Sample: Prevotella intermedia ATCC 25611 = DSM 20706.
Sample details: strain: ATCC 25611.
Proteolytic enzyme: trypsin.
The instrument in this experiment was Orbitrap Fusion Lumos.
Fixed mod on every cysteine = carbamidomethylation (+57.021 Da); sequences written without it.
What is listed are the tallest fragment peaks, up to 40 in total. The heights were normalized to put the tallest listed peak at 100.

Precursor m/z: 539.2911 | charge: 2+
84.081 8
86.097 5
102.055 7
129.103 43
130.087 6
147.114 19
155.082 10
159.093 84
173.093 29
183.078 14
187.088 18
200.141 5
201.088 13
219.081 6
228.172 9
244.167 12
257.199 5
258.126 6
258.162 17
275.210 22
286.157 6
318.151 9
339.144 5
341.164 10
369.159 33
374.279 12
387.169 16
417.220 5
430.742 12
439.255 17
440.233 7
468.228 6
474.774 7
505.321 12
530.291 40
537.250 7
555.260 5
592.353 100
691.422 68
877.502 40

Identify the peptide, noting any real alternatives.
EAWVSMVKK
Probability: 0.99
Lower-ranked matches: nothing close

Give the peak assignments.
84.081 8 Imm-K-NH3
86.097 5 none
102.055 7 a1
129.103 43 y1-H2O
130.087 6 y1-NH3
147.114 19 y1
155.082 10 none
159.093 84 Imm-W
173.093 29 a2
183.078 14 b2-H2O
187.088 18 none
200.141 5 none
201.088 13 b2
219.081 6 SM internal
228.172 9 VK internal
244.167 12 none
257.199 5 y2-H2O
258.126 6 AW internal
258.162 17 WV-CO internal
275.210 22 y2
286.157 6 WV internal
318.151 9 VSM internal
339.144 5 none
341.164 10 none
369.159 33 b3-H2O
374.279 12 y3
387.169 16 b3
417.220 5 VSMV internal
430.742 12 y7-NH3^2
439.255 17 y7^2
440.233 7 none
468.228 6 b4-H2O
474.774 7 y8^2
505.321 12 y4
530.291 40 parent-H2O^2
537.250 7 none
555.260 5 b5-H2O
592.353 100 y5
691.422 68 y6
877.502 40 y7

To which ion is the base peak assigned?
That peak, m/z 592.353, is y5: the last 5 residues (SMVKK), charge 1+.

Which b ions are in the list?
b2 and b3.

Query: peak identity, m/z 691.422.
The ion y6 accounts for m/z 691.422: the last 6 residues (VSMVKK), charge 1+.